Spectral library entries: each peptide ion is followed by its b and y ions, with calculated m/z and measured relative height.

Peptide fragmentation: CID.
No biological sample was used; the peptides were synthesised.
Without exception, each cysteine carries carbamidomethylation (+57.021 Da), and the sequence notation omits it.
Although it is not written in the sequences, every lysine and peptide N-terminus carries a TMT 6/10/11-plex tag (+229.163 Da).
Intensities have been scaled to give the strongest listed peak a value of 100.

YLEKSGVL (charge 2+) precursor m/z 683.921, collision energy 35
231.170 <2>(y2) 393.234 <14>(b1) 487.808 <2>(y7²⁺) 496.813 <28>(b4²⁺) 506.318 <8>(b2)
540.329 <22>(b5²⁺) 568.839 <67>(b6²⁺) 618.374 <100>(b7²⁺) 635.360 <21>(b3) 732.482 <18>(y5)
861.524 <11>(y6) 974.608 <20>(y7) 992.618 <1>(b4) 1079.650 <3>(b5) 1136.672 <2>(b6)

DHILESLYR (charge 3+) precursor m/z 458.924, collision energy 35
175.119 <4>(y1) 241.632 <8>(b2²⁺) 298.174 <51>(b3²⁺) 338.182 <9>(y2) 345.197 <23>(b1)
354.716 <28>(b4²⁺) 390.716 <7>(y6²⁺) 419.237 <42>(b5²⁺) 447.258 <7>(y7²⁺) 451.266 <6>(y3)
462.753 <4>(b6²⁺) 482.256 <100>(b2) 515.788 <2>(y8²⁺) 519.295 <1>(b7²⁺) 538.298 <46>(y4)
595.340 <39>(b3) 667.341 <81>(y5) 708.424 <3>(b4) 780.425 <51>(y6) 893.509 <1>(y7)

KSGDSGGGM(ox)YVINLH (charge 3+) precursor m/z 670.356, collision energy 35
269.161 <6>(y2) 294.218 <1>(b1²⁺) 366.244 <3>(b3²⁺) 383.204 <6>(y3) 423.758 <44>(b4²⁺)
467.274 <2>(b5²⁺) 496.288 <11>(y4) 510.253 <4>(y9²⁺) 524.295 <5>(b7²⁺) 552.806 <8>(b8²⁺)
582.279 <2>(y11²⁺) 587.428 <3>(b1) 595.356 <3>(y5) 626.324 <32>(b9²⁺) 639.793 <4>(y12²⁺)
707.855 <60>(b10²⁺) 711.820 <2>(y14²⁺) 757.390 <81>(b11²⁺) 758.420 <12>(y6) 813.932 <46>(b12²⁺)
846.509 <7>(b4) 870.953 <100>(b13²⁺) 905.455 <4>(y7) 927.495 <95>(b14²⁺) 1163.551 <6>(y11)

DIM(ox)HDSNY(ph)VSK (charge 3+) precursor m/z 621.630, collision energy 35
232.158 <1>(y2²⁺) 345.197 <20>(b1) 371.691 <7>(b4²⁺) 376.276 <63>(y1) 403.207 <2>(y4²⁺)
429.205 <53>(b5²⁺) 458.281 <15>(b2) 460.228 <10>(y5²⁺) 463.308 <78>(y2) 472.721 <100>(b6²⁺)
503.744 <20>(y6²⁺) 529.742 <55>(b7²⁺) 561.258 <16>(y7²⁺) 562.376 <66>(y3) 605.317 <43>(b3)
629.787 <23>(y8²⁺) 651.257 <96>(b8²⁺) 700.791 <52>(b9²⁺) 703.305 <9>(y9²⁺) 742.376 <14>(b4)
744.307 <16>(b10²⁺) 759.847 <11>(y10²⁺) 805.406 <23>(y4) 857.402 <13>(b5) 919.449 <11>(y5)
944.435 <3>(b6) 1006.481 <17>(y6) 1121.508 <2>(y7) 1258.567 <2>(y8)

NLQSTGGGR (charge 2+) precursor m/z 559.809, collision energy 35
173.595 <8>(y4²⁺) 175.119 <27>(y1) 224.119 <2>(y5²⁺) 232.140 <14>(y2) 289.162 <9>(y3)
331.664 <8>(y7²⁺) 344.213 <92>(b1) 346.183 <23>(y4) 388.206 <11>(y8²⁺) 447.231 <47>(y5)
457.297 <85>(b2) 534.263 <70>(y6) 585.356 <100>(b3) 662.322 <68>(y7) 672.388 <62>(b4)
773.435 <61>(b5) 775.406 <88>(y8) 830.457 <48>(b6) 887.478 <30>(b7) 944.500 <89>(b8)

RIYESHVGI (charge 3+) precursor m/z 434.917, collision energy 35
189.123 <4>(y2) 288.192 <3>(y3) 396.234 <2>(b4²⁺) 402.698 <1>(y7²⁺) 425.251 <3>(y4)
439.750 <2>(b5²⁺) 499.355 <6>(b2) 508.280 <100>(b6²⁺) 557.814 <17>(b7²⁺) 586.325 <10>(b8²⁺)

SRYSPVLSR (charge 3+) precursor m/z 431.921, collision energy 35
131.579 <4>(y2²⁺) 175.119 <26>(y1) 188.121 <2>(y3²⁺) 237.155 <43>(b2²⁺) 262.151 <10>(y2)
286.182 <30>(y5²⁺) 317.202 <6>(b1) 318.687 <15>(b3²⁺) 329.698 <2>(y6²⁺) 362.203 <42>(b4²⁺)
375.235 <47>(y3) 410.729 <55>(b5²⁺) 411.229 <21>(y7²⁺) 460.264 <39>(b6²⁺) 473.303 <8>(b2)
474.303 <26>(y4) 489.280 <3>(y8²⁺) 516.806 <100>(b7²⁺) 560.322 <75>(b8²⁺) 571.356 <85>(y5)
658.388 <14>(y6) 723.399 <1>(b4) 821.452 <12>(y7) 919.520 <7>(b6)

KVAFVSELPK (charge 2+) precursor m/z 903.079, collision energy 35
376.276 <27>(y1) 473.328 <100>(y2) 502.339 <2>(b5²⁺) 524.816 <2>(y7²⁺) 545.855 <3>(b6²⁺)
560.334 <2>(y8²⁺) 586.413 <25>(y3) 587.428 <41>(b1) 610.376 <18>(b7²⁺) 666.918 <11>(b8²⁺)
686.497 <19>(b2) 715.455 <11>(y4) 757.534 <23>(b3) 802.487 <31>(y5) 904.602 <8>(b4)
1003.670 <30>(b5) 1048.624 <14>(y7) 1090.703 <10>(b6) 1119.661 <17>(y8) 1218.729 <21>(y9)
1219.745 <69>(b7) 1332.829 <70>(b8) 1429.882 <4>(b9)

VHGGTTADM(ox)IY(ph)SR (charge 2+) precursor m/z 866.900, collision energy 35
262.151 <2>(y2) 329.239 <17>(b1) 427.240 <1>(b7²⁺) 440.667 <2>(y6²⁺) 466.298 <22>(b2)
484.754 <1>(b8²⁺) 505.181 <9>(y3) 523.319 <10>(b3) 526.710 <2>(y8²⁺) 558.271 <5>(b9²⁺)
580.340 <6>(b4) 605.744 <2>(y10²⁺) 614.813 <3>(b10²⁺) 618.265 <5>(y4) 634.255 <1>(y11²⁺)
681.388 <9>(b5) 702.784 <21>(y12²⁺) 736.328 <5>(b11²⁺) 765.300 <63>(y5) 779.844 <9>(b12²⁺)
782.436 <9>(b6) 853.473 <10>(b7) 880.327 <10>(y6) 951.364 <12>(y7) 968.500 <100>(b8)
1052.412 <8>(y8) 1115.535 <3>(b9) 1153.459 <4>(y9) 1210.481 <13>(y10) 1228.619 <8>(b10)
1267.502 <16>(y11) 1404.561 <15>(y12) 1471.649 <2>(b11) 1558.681 <5>(b12)

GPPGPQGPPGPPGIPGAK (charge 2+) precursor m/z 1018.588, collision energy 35
376.276 <13>(y1) 384.244 <1>(b2) 447.313 <3>(y2) 504.334 <2>(y3) 538.319 <8>(b4)
560.340 <2>(y10²⁺) 601.387 <85>(y4) 608.866 <3>(y11²⁺) 635.371 <2>(b5) 637.377 <1>(y12²⁺)
701.406 <2>(y13²⁺) 714.471 <4>(y5) 749.933 <5>(y14²⁺) 763.430 <16>(b6) 771.493 <6>(y6)
778.443 <8>(y15²⁺) 820.451 <28>(b7) 826.970 <4>(y16²⁺) 868.545 <7>(y7) 875.496 <100>(y17²⁺)
917.504 <6>(b8) 965.598 <30>(y8) 1022.620 <5>(y9) 1071.578 <15>(b10) 1119.672 <17>(y10)
1168.631 <2>(b11) 1216.725 <17>(y11) 1265.684 <3>(b12) 1273.747 <13>(y12) 1322.705 <3>(b13)
1435.790 <44>(b14) 1498.858 <4>(y14) 1555.879 <1>(y15) 1589.864 <1>(b16) 1652.932 <4>(y16)
1660.901 <5>(b17) 1749.985 <2>(y17)

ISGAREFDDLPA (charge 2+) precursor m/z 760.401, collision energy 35
343.254 <2>(b1) 430.286 <1>(b2) 487.308 <1>(b3) 495.782 <2>(b7²⁺) 517.251 <1>(y9²⁺)
553.296 <26>(b8²⁺) 558.345 <2>(b4) 610.809 <100>(b9²⁺) 667.351 <28>(b10²⁺) 714.446 <4>(b5)
715.878 <40>(b11²⁺) 843.489 <1>(b6) 1090.516 <1>(y10) 1105.584 <1>(b8) 1177.548 <5>(y11)
1220.611 <7>(b9) 1333.695 <11>(b10)

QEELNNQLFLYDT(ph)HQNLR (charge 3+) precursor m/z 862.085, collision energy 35
288.203 <8>(y2) 334.185 <3>(y5²⁺) 358.229 <10>(b1) 402.246 <11>(y3) 424.692 <6>(y6²⁺)
487.271 <29>(b2) 530.305 <38>(y4) 563.737 <21>(y8²⁺) 616.314 <60>(b3) 620.280 <30>(y9²⁺)
667.363 <35>(y5) 693.814 <36>(y10²⁺) 729.398 <58>(b4) 750.356 <49>(y11²⁺) 814.385 <34>(y12²⁺)
843.441 <100>(b5) 848.377 <24>(y6) 871.406 <9>(y13²⁺) 928.428 <4>(y14²⁺) 957.484 <23>(b6)
963.404 <39>(y7) 984.970 <8>(y15²⁺) 1027.975 <59>(b14²⁺) 1049.491 <3>(y16²⁺) 1085.542 <46>(b7)
1092.004 <14>(b15²⁺) 1126.468 <49>(y8) 1149.026 <19>(b16²⁺) 1198.627 <44>(b8) 1205.568 <26>(b17²⁺)
1239.552 <30>(y9) 1345.695 <31>(b9) 1386.620 <29>(y10) 1458.779 <23>(b10) 1499.704 <10>(y11)
1621.842 <4>(b11) 1736.869 <5>(b12)

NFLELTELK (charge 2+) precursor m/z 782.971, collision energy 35
344.213 <35>(b1) 376.276 <43>(y1) 489.360 <66>(y2) 491.282 <50>(b2) 604.366 <49>(b3)
618.402 <31>(y3) 719.450 <63>(y4) 733.408 <100>(b4) 832.534 <75>(y5) 846.492 <47>(b5)
947.540 <24>(b6) 961.577 <59>(y6) 1074.661 <44>(y7) 1076.583 <48>(b7) 1189.667 <28>(b8)
1221.729 <28>(y8)